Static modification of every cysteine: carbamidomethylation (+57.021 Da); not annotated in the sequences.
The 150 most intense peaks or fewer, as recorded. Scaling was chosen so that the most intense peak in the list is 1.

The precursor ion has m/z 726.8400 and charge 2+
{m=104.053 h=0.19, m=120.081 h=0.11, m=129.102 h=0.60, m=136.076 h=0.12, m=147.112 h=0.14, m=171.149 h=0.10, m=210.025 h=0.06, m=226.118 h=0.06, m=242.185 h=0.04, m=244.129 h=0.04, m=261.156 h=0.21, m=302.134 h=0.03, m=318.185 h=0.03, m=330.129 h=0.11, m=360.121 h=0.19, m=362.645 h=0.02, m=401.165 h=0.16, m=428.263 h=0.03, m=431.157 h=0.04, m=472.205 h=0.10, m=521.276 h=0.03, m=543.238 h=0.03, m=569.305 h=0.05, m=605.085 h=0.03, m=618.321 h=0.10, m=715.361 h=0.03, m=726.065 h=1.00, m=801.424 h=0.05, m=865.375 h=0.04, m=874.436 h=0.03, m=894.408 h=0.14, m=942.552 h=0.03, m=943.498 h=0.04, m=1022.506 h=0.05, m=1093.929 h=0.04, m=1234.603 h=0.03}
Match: (ac)-ADMAKFEEEVNK
Confidence: near certain, 99%
Modified residues: acetylation on the N-terminus; Monoisotopic mass: 1451.6602 Da; Precursor error: +3.6 ppm; Backbone bonds with an ion: 6 of 11; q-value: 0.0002; Source protein: Probable prefoldin subunit 6 (pfd-6, P52554); Location: 2-13; Taxon: Caenorhabditis elegans; Neutral mass: 1451.665 Da
Fragment ions: 104.053 is M immonium | 120.081 is F immonium | 129.102 is y(1)-H2O | 147.112 is y(1) | 244.129 is y(2)-NH3 | 261.156 is y(2) | 360.121 is b(3) | 431.157 is b(4) | 472.205 is int(EEVN) | 618.321 is y(5) | 894.408 is y(7) | 1022.506 is y(8)

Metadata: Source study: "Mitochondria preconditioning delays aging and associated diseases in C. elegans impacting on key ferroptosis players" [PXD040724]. The specimen is from Caenorhabditis elegans. The sample: material: whole worms; extract: tryptic digest of worm lysate. Protein cleavage by trypsin. Instrument of acquisition: Q Exactive.